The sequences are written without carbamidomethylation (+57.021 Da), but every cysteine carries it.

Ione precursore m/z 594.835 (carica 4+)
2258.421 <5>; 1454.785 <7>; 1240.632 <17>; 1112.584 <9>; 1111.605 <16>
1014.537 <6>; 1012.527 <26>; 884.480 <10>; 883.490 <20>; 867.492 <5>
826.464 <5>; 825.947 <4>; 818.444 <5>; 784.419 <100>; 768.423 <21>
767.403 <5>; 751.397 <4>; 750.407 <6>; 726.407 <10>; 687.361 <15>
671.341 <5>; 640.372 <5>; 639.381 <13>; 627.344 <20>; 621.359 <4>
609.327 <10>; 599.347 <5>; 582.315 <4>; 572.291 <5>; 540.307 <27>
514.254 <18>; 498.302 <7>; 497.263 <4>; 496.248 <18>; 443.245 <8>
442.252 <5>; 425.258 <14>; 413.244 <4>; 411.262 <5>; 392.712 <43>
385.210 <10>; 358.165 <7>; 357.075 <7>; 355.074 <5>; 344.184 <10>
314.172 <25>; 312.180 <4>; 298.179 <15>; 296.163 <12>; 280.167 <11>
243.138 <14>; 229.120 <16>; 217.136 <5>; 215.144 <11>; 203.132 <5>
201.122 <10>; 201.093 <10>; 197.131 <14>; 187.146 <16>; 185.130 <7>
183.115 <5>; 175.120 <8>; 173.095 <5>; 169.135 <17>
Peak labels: 175.120 = y1 +R, 312.180 = y2 +H, 425.258 = y3 +L, 687.361 = y5 +FD, 344.184 = y5^2, 784.419 = y6 +P, 392.712 = y6^2, 883.490 = y7 +V, 442.252 = y7^2, 1012.527 = y8 +E, 1111.605 = y9 +V, 1240.632 = y10 +E, 1454.785 = y12 +TI, 825.947 = y14^2 +PV, 314.172 = b3 +EAL, 514.254 = b5 +EA, 627.344 = b6 +L, 726.407 = b7 +V, 767.403 = y6-NH3, 768.423 = y13-H2O^2, 296.163 = b3-H2O, 496.248 = b5-H2O, 609.327 = b6-H2O, 173.095 = a2, 599.347 = a6, 169.135 = internal VP-CO, 185.130 = internal AL, 197.131 = internal VP, 229.120 = internal EV, 243.138 = internal LE, 280.167 = internal PVT-H2O, 298.179 = internal PVT, 358.165 = internal EVE, 385.210 = internal ALEA, 411.262 = internal PVTI, 413.244 = internal EALV, 540.307 = internal PVTIE
Candidate sequences:
  EALEALVPVTIEVEVPFDLHR [0.99]
Elemental formula: C109H174N26O33
Monoisotopic mass: 2375.2737 Da
Intensity explained: 76%
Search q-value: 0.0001
Source protein: Vigilin (HDLBP, Q00341)
Organism: Homo sapiens
Neutral mass: 2375.311 Da
Order not shown by the fragments: E1-L3, E4-A5, P8-V9, T10-I11, F17-D18

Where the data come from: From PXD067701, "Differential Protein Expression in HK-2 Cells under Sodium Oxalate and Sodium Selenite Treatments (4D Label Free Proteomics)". Species sampled: Homo sapiens. Conditions of this sample: strain: HK-2; material: cells; treatment: sodium oxalate. Protein cleavage by trypsin. Measured on Q Exactive (HCD).